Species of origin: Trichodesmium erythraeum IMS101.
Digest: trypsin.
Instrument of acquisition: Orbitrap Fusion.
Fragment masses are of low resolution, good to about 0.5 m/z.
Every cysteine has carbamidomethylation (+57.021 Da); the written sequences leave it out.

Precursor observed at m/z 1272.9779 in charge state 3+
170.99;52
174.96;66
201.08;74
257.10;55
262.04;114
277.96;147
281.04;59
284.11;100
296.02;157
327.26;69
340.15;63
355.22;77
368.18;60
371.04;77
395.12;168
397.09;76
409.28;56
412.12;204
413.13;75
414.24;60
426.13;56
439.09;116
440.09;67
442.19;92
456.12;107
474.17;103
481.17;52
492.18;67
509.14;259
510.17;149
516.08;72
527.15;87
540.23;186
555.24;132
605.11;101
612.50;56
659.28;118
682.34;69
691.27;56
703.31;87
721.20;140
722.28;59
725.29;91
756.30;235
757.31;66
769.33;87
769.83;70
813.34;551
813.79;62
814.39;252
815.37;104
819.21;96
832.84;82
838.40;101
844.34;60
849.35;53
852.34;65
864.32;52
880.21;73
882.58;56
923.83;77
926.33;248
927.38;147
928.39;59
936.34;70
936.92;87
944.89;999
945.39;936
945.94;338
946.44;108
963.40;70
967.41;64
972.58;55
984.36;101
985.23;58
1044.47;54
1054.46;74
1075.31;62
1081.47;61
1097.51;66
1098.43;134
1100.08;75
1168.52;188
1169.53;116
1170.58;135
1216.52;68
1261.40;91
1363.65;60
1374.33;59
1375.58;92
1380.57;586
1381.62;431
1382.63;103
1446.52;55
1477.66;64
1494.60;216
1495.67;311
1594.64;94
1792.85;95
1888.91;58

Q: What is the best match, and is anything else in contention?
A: LGLAEAPWQKEEEGLYNPPTVNPDNQLGPGQLVSR 98%

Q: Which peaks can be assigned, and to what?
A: 174.96 is y1 | 262.04 is y2 | 474.17 is y4 | 659.28 is y6 | 756.30 is y7 | 813.34 is y8 | 926.33 is y9 | 1054.46 is y10 | 1168.52 is y11 | 1380.57 is y13 | 1494.60 is y14 | 1888.91 is y18 | 944.89 is y18++ | 170.99 is b2 | 284.11 is b3 | 355.22 is b4 | 555.24 is b6 | 838.40 is b8 | 769.83 is b14++ | 1363.65 is y13-NH3 | 1477.66 is y14-NH3 | 456.12 is a5 or y4-H2O | 757.31 is y7 isotope | 927.38 is y9 isotope | 1169.53 is y11 isotope | 1381.62 is y13 isotope

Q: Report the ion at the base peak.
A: Peak m/z 944.89 -> y18++: the last 18 residues (PPTVNPDNQLGPGQLVSR), charge 2+.

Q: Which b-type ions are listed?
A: b2, b3, b4, b6, b8 and b14.

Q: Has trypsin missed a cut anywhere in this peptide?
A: 1 missed, following K10.

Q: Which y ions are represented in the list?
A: y1, y2, y4, y6, y7, y8, y9, y10, y11, y13, y14 and y18.